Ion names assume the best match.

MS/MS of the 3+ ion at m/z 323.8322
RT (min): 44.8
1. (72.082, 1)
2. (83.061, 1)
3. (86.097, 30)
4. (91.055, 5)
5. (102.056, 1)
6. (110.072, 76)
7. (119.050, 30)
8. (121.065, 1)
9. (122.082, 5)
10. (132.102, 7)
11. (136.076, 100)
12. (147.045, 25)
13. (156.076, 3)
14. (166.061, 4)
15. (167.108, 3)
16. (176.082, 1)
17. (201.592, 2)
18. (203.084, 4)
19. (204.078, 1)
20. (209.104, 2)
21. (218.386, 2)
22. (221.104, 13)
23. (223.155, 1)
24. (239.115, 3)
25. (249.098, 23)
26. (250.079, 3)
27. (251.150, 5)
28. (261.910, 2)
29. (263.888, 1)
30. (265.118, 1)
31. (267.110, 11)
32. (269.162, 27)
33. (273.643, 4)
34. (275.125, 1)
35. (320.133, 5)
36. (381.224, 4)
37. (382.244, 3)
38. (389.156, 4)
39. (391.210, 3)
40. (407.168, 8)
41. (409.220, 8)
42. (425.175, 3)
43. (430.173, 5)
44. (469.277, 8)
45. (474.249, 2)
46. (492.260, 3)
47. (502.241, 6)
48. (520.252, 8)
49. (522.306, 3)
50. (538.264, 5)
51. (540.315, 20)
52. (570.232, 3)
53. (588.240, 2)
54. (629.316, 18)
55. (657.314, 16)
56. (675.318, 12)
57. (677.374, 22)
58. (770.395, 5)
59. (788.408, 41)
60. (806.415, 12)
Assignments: Imm-L/I = 86.097 | Imm-E = 102.056 | Imm-H = 110.072 | y1 = 132.102 | Imm-Y = 136.076 | int(HA) = 209.104 | int(EH-CO) = 239.115 | int(EH-H2O) = 249.098 | y2-H2O = 251.150 | a2 = 265.118 | int(EH) = 267.110 | y2 = 269.162 | y3 = 382.244 | int(HASI) = 409.220 | b3 = 430.173 | y4 = 469.277 | y5-H2O = 522.306 | y5 = 540.315 | b5-H2O = 570.232 | b5 = 588.240 | y6 = 677.374 | y7-H2O = 788.408 | y7 = 806.415
Putative peptide: YEHASIHL (99%)
PTMs: none
Chemical formula: C44H64N12O13
Precursor error: +3.3 ppm
Explained intensity: 66%
Protein: Caprin-1 (CAPRIN1, Q14444)
Position in protein: 207-214
Species: Homo sapiens

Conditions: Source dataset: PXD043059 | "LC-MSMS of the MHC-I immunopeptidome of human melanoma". Sample origin: Homo sapiens. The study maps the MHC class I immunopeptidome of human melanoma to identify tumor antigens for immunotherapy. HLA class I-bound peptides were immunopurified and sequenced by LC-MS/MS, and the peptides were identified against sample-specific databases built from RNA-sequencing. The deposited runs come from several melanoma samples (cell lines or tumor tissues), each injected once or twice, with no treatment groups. Recorded for this sample: extract: MHC class I immunoprecipitated peptides. Sample preparation did not include digestion with a protease. Instrument: orbitrap.